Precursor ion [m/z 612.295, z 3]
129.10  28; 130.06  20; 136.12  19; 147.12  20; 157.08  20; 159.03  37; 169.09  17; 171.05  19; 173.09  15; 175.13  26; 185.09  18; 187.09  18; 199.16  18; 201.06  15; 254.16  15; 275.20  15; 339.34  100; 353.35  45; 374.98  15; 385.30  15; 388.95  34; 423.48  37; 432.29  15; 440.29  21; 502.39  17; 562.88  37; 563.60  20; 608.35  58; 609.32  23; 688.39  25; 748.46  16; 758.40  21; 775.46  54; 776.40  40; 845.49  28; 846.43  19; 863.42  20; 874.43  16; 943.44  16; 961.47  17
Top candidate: RPADVS[+79.9663]PASVSGELNAGK (firm)
Molecular formula: C73H124N23O30P | From protein: Ubiquitin carboxyl-terminal hydrolase 8 (Usp8, Q80U87) | Neutral mass: 1833.863 Da
Peak identities: 129.10 a1 or y1-H2O, 147.12 y1, 187.09 y2-NH3, 254.16 b2, 275.20 y3, 353.35 b7-H3PO4^2+, 388.95 b8-H3PO4^2+, 432.29 b9-H3PO4^2+, 440.29 b4, 502.39 y5, 608.35 b6-H3PO4, 609.32 b6-H3PO4 iso1, 688.39 y7, 758.40 y8-NH3, 775.46 y8, 863.42 b9-H3PO4, 874.43 b8 or y9, 961.47 y10 or b9

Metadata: The biological source of the sample is Mus musculus. The spectra were recorded on Orbitrap Fusion Lumos. Fragments were measured at unit resolution, so match them within 0.5 m/z.